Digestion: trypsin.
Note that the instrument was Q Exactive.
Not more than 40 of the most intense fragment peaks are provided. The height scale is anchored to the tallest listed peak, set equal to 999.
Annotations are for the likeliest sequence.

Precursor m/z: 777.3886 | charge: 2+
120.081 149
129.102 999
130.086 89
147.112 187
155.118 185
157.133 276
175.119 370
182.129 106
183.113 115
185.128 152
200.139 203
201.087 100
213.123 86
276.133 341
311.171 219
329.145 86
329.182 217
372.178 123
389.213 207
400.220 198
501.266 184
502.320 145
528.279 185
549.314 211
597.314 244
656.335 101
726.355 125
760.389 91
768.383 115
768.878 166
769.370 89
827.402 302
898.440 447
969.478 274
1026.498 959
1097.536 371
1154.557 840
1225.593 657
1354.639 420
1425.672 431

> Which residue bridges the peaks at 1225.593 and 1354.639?
The gap amounts to 129.046; the matching residue is glutamate (E) at residue mass 129.043.

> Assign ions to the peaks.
{"175.119": "y1 +R", "597.314": "y4 +FQF", "726.355": "y5 +E", "827.402": "y6 +T", "898.440": "y7 +A", "969.478": "y8 +A", "1026.498": "y9 +G", "1097.536": "y10 +A", "1154.557": "y11 +G", "1225.593": "y12 +A", "1354.639": "y13 +E", "1425.672": "y14 +A", "200.139": "b2 +KA", "329.182": "b3 +E", "400.220": "b4 +A", "528.279": "b6 +GA", "656.335": "b8 +GA", "182.129": "b2-H2O", "183.113": "b2-NH3", "311.171": "b3-H2O", "768.383": "precursor-H2O++", "768.878": "precursor-NH3++", "201.087": "AE internal", "276.133": "FQ internal", "329.145": "AEAG internal", "120.081": "F immonium"}

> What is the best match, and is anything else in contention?
KAEAGAGAATEFQFR [0.99]